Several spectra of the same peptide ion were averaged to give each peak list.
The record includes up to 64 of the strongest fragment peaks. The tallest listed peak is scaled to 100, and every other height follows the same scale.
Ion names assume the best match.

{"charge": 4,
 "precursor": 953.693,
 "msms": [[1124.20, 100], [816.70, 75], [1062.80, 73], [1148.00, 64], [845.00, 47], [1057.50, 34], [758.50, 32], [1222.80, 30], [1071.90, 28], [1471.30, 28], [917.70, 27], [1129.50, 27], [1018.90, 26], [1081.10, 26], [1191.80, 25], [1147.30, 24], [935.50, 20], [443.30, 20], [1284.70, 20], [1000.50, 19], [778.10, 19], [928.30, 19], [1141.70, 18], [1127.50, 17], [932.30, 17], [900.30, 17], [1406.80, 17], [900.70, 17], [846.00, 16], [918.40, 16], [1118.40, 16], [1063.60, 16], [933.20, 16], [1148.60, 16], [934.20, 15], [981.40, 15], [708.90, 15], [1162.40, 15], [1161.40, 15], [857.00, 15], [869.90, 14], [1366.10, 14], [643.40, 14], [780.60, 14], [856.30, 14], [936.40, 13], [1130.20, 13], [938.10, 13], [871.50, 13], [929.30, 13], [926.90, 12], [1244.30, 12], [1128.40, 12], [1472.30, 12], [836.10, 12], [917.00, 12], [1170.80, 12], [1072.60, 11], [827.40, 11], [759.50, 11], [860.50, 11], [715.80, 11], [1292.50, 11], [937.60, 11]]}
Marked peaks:
y4: 443.30
y6: 643.40
y7: 758.50
y8: 871.50
y9: 1000.50
y14²⁺: 778.10
y19²⁺: 1062.80
y19³⁺: 708.90
y21²⁺: 1191.80
y23³⁺: 857.00
y31³⁺: 1170.80
b13²⁺: 715.80
b14²⁺: 780.60
b15²⁺: 845.00
b19²⁺: 1071.90
b20²⁺: 1129.50
b25²⁺: 1406.80
b26²⁺: 1471.30
b26³⁺: 981.40
b28³⁺: 1057.50
b29³⁺: 1081.10
b30³⁺: 1124.20
b31³⁺: 1148.00
b33³⁺: 1222.80
y23²⁺ or b12-NH3: 1284.70
y7 13C: 759.50
First choice: NSTEERIDLDAGEEEPVEEDPKDTIEIDAEAPQK, 99%
Elemental formula: C158H251N41O68 | Intensity explained: 53% | Backbone bonds with an ion: 15 of 33 | Protein: Sodium/glucose cotransporter 1 (Slc5a1, P53790) | Residues the ladder does not order: N1-T3, E4-A11, G12-E13, P16-E19, P21-I25, P32-Q33

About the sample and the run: The sample was taken from Rattus norvegicus. The experiment used CID for fragmentation. Fragment masses are of low resolution, good to about 0.5 m/z.